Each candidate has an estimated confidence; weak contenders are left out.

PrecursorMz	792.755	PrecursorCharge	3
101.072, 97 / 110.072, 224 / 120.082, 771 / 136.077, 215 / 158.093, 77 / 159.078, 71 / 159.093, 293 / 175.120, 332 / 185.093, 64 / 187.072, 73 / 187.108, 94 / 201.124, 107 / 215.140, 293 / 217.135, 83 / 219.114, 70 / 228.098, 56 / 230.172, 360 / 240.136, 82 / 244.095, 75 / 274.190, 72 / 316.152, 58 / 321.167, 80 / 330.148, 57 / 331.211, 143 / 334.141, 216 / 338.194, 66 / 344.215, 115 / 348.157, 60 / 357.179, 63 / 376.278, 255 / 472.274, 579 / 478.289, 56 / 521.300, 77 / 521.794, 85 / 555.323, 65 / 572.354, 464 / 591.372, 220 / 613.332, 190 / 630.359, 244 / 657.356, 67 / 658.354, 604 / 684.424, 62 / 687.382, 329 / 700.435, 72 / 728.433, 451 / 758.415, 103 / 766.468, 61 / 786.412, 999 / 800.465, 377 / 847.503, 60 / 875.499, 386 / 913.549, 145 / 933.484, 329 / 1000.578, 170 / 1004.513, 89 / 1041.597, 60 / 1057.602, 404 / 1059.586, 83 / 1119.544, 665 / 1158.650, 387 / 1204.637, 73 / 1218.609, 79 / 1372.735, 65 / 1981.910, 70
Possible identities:
  [TMT6plex]-NQWQFADVTGSLIDQLGVR, 0.99
Elemental formula: C103[13C]4H167N28[15N]O32
Calculated monoisotopic mass: 2375.2436 Da
From protein: Alkyl hydroperoxide reductase C (H16_A1460, Q0KBM6)
Taxon: Cupriavidus necator
Precursor neutral mass: 2375.243 Da
Specificity: one end was not made by the enzyme
Order not fixed by the main ion series: Q15-L16
Peak labels: 175.120 (y1) | 274.190 (y2) | 331.211 (y3) | 572.354 (y5) | 687.382 (y6) | 800.465 (y7) | 913.549 (y8) | 1000.578 (y9) | 1057.602 (y10) | 1158.650 (y11) | 1372.735 (y13) | 344.215 (b1) | 472.274 (b2) | 658.354 (b3) | 786.412 (b4) | 933.484 (b5) | 1004.513 (b6) | 1119.544 (b7) | 1218.609 (b8) | 158.093 (y1-NH3) | 555.323 (y5-NH3) | 630.359 (a3) | 758.415 (a4) | 159.078 (TG internal) | 187.072 (AD internal) | 201.124 (VT internal) | 219.114 (FA internal) | 244.095 (DQ internal) | 316.152 (DVT internal) | 334.141 (FAD internal) | 357.179 (IDQ internal) | 101.072 (imm Q) | 120.082 (imm F) | 159.093 (imm W) | 230.172 (intact tag)

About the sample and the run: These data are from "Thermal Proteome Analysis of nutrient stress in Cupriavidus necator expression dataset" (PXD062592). The biological material was derived from Cupriavidus necator H16. Conditions of this sample: strain: H16; material: cells. Digestion was done with trypsin. Acquired on Q Exactive. The software merged each recognised isotope cluster into one peak at charge 1.